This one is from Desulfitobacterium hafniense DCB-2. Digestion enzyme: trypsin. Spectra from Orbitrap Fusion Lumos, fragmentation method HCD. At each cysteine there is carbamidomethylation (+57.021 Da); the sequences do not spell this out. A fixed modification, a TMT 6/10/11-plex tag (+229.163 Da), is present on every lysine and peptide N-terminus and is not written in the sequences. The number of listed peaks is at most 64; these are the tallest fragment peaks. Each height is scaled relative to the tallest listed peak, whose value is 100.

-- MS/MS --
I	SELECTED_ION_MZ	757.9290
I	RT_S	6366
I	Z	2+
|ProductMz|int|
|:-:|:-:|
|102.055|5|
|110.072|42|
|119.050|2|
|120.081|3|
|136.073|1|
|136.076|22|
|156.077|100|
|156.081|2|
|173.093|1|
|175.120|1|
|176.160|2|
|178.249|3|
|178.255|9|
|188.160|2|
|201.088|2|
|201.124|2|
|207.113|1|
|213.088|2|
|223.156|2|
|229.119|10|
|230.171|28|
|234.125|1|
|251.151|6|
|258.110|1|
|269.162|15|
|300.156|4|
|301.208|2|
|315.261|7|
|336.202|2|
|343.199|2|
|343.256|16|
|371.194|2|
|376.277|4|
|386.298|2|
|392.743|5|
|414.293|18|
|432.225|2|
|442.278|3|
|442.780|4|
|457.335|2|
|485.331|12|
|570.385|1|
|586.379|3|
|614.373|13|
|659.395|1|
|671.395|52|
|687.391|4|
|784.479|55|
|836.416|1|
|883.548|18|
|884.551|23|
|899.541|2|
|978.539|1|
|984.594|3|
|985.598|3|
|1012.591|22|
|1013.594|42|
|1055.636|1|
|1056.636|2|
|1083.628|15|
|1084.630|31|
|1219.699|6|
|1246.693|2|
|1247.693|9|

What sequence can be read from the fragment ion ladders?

The precursor is at m/z 757.9290, its charge is 2+, and its neutral mass is 1513.843 Da.

y ladder from the C-terminus, baseline water + proton = 19.018:
y1 156.077: +137.059 = H
y2 269.162: +113.085 = L/I
y3 432.225: +163.063 = Y
Last y -> MH+ (whole peptide): 1082.63 = a stretch of undetermined residues

b series from the N-terminal end, starting value H+ (1.007):
b1 343.256: +342.249 = L/I with the terminal +229.16
b2 414.293: +71.037 = A
b3 485.331: +71.038 = A
b4 614.373: +129.042 = E
b5 671.395: +57.022 = G
b6 784.479: +113.084 = L/I
b7 883.548: +99.069 = V
b8 1012.591: +129.043 = E
b9 1083.628: +71.037 = A
b10 1246.693: +163.065 = Y
Mass difference, last b ion to MH+ minus H2O: 250.15 = a gap (could be H + L/I, in either order)

Matched to IAAEGIVEAYIH, 1513.834 Da calc. These steps cannot tell L from I.

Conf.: 0.99
Fragment assignments: 102.055 imm(E), 110.072 imm(H), 136.076 imm(Y), 156.077 y_1, 173.093 internal AE-CO, 201.088 internal AE, 201.124 internal VE-CO, 229.119 internal VE, 230.171 cleaved tag, 251.151 y_2-H2O, 258.110 internal AEG, 269.162 y_2, 300.156 internal EGI, 315.261 a_1, 343.256 b_1, 371.194 internal AEGI, 386.298 a_2, 414.293 b_2, 432.225 y_3, 457.335 a_3, 485.331 b_3, 586.379 a_4, 614.373 b_4, 671.395 b_5, 784.479 b_6, 883.548 b_7, 984.594 a_8, 985.598 a_8 isotope, 1012.591 b_8, 1055.636 a_9, 1083.628 b_9, 1246.693 b_10